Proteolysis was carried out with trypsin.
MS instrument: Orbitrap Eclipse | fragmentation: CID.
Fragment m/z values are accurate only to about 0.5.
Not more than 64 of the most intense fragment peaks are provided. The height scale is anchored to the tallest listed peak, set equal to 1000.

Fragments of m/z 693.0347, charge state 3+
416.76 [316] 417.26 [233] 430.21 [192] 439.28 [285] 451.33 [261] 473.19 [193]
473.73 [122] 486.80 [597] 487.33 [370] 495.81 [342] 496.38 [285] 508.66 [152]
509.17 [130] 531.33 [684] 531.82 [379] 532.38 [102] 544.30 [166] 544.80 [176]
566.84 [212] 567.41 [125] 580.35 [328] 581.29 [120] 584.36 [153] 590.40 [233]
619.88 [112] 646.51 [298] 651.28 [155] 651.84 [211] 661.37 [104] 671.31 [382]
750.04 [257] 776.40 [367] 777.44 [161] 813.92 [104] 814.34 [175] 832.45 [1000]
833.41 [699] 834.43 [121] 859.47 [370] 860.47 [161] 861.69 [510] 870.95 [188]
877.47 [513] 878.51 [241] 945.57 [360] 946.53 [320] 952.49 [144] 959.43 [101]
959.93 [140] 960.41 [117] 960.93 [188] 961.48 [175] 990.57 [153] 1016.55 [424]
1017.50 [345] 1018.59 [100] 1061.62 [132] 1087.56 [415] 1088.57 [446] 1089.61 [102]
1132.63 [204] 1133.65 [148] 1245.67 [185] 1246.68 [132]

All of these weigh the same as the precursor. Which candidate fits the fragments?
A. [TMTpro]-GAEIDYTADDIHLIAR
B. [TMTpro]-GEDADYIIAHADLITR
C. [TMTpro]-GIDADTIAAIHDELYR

[TMTpro]-GIDADTIAAIHDELYR (C). b and y ions with a match: 2 for A, 1 for B and 22 for C.

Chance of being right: 99%
Annotated peaks: 416.76: y6^2, 451.33: y3, 473.19: y12^3 or y7^2, 508.66: y8^2, 531.33: b8^2, 544.30: y9^2, 566.84: b9^2, 580.35: y4, 581.29: y4 13C, 590.40: b3, 651.84: y11^2, 661.37: b4, 776.40: b5, 777.44: b5 13C, 813.92: b13^2, 832.45: y6, 859.47: b6-H2O, 860.47: b6-H2O 13C, 861.69: b14-H2O^2, 870.95: b14^2, 877.47: b6, 878.51: b6 13C, 945.57: y7, 952.49: b15^2, 990.57: b7, 1016.55: y8, 1017.50: y8 13C, 1061.62: b8, 1087.56: y9, 1132.63: b9, 1133.65: b9 13C, 1245.67: b10, 1246.68: b10 13C